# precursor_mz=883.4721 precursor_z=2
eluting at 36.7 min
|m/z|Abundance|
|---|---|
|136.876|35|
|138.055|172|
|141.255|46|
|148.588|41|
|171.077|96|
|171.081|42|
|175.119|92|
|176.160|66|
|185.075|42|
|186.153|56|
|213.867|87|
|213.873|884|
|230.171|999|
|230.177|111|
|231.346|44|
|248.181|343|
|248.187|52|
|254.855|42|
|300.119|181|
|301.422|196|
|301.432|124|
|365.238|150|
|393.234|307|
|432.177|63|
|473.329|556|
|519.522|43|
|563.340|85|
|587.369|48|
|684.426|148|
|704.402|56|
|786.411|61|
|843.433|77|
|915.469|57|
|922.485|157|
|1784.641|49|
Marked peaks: 473.329 y2 +PK(tmt) | 587.369 y3 +N | 684.426 y4 +P | 393.234 b1 +(tmt)-Y | 563.340 b3 +LG | 922.485 b7 | 365.238 a1 | 230.171 cleaved tag
Proposed peptide: (tmt)-YLGSASNC(cam)PNPK(tmt)
Conf.: 99%
Chemical formula: C71[13C]8H126N18[15N]2O23S
Precursor mass error: +3.5 ppm
Explained intensity: 44%
Bond coverage: 6 of 11
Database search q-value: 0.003
Source protein: Leucine-rich repeat-containing protein 58 (Lrrc58, Q3UGP9)
Observed mass: 1764.930 Da
Stretches of unproven order: L2-G3, S4-N7, P11-K12

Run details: The biological material was derived from Mus musculus. Recorded for this sample: run type: fraction series; material: hippocampus; time: 12 months of age; extract: RIPA-insoluble fraction (8 M urea, 2% SDS); tmt mix: wild type and N40K transgenic; fraction: 15. Enzyme: trypsin. Instrument: Q Exactive HF (fragmentation by HCD).